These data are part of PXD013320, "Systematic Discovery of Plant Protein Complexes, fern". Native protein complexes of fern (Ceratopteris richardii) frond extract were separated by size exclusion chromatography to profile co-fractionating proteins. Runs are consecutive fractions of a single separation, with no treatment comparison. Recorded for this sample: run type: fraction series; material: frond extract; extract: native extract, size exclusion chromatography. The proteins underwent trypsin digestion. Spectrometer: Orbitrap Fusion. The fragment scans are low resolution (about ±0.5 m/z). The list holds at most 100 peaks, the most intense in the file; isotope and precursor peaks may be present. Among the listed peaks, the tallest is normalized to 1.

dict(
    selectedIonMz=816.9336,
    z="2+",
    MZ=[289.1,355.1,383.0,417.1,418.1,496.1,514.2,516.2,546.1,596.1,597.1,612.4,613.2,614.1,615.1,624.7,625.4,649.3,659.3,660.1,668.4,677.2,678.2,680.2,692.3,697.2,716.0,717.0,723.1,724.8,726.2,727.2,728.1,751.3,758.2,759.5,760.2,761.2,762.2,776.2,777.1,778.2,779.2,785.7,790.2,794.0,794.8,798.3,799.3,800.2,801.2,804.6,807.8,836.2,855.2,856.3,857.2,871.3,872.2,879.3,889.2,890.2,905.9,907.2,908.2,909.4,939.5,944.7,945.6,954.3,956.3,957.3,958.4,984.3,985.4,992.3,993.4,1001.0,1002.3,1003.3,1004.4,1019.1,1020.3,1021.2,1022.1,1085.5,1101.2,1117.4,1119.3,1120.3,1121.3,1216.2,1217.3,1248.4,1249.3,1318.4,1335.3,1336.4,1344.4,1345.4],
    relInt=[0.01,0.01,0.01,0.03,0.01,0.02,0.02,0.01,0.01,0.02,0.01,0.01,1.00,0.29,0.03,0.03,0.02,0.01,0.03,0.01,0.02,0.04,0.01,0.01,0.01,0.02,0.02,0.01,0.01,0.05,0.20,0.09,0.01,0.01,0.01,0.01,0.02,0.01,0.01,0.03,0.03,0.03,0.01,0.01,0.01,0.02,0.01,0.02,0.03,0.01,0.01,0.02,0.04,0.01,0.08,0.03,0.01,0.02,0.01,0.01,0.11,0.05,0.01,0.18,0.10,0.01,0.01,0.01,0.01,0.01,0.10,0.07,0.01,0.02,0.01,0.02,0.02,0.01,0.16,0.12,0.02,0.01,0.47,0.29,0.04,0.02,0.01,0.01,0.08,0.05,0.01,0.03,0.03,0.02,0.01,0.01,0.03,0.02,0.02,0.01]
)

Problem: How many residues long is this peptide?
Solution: It has 14 residues.

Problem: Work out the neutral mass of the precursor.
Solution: Result 1631.853 Da; calc: (m/z − 1.00728) × 2.

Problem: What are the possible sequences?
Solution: AILSEYTEIPVQNR (99%)

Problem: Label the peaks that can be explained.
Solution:
  417.1 y3
  418.1 y3 M+1
  514.2 b5
  613.2 y5
  614.1 y5 M+1
  624.7 y10^2
  677.2 b6
  678.2 b6 M+1
  724.8 y12^2
  726.2 y6
  727.2 y6 M+1
  760.2 b7-18
  761.2 b7-18 M+1
  778.2 b7
  779.2 b7 M+1
  807.8 precursor-18^2
  855.2 y7
  856.3 y7 M+1
  889.2 b8-18
  890.2 b8-18 M+1
  907.2 b8
  908.2 b8 M+1
  956.3 y8
  957.3 y8 M+1
  992.3 a9
  1002.3 b9-18
  1003.3 b9-18 M+1
  1020.3 b9
  1021.2 b9 M+1
  1119.3 y9
  1120.3 y9 M+1
  1335.3 y11
  1336.4 y11 M+1